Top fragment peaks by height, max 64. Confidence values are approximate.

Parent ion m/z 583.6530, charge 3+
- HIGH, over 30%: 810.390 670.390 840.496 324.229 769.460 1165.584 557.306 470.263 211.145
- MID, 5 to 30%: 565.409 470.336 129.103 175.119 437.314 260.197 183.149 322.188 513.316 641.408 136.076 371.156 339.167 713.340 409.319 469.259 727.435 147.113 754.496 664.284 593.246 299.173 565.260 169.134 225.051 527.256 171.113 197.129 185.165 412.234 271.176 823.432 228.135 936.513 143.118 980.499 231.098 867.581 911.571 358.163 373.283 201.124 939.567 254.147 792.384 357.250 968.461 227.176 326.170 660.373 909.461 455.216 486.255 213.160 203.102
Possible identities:
1. RSDVVIVAVPWDGHAK (0.99)
Theoretical neutral mass: 1747.9370 Da; Mass error: +0.1 ppm; Explained intensity: 40%; Backbone bonds with an ion: 9 of 15; From protein: Prephenate dehydrogenase (SRIMR7_29640, A0ABY3Z7M9); Protein's organism: Streptomyces rimosus
Peak identities: 147.113: y1; 412.234: y4; 527.256: y5; 713.340: y6; 810.390: y7; 909.461: y8; 980.499: y9; 557.306: b5; 670.390: b6; 769.460: b7; 840.496: b8; 939.567: b9; 129.103: y1-H2O; 201.124: y2-NH3; 792.384: y7-H2O; 911.571: a9; 593.246: internal PWDGH; 664.284: internal PWDGHA

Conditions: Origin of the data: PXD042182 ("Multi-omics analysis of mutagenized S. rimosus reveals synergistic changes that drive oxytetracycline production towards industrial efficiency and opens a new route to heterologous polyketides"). Sample origin: Streptomyces rimosus subsp. rimosus. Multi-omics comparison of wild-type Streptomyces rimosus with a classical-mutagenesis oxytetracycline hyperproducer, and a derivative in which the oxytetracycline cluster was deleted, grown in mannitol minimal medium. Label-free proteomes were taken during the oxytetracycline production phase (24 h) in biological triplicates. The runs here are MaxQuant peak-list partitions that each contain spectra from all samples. Proteins were subjected to digestion with trypsin. MS/MS acquired on Q Exactive HF. Multiply charged fragments may be listed at their singly charged m/z, since the data were charge-deconvoluted.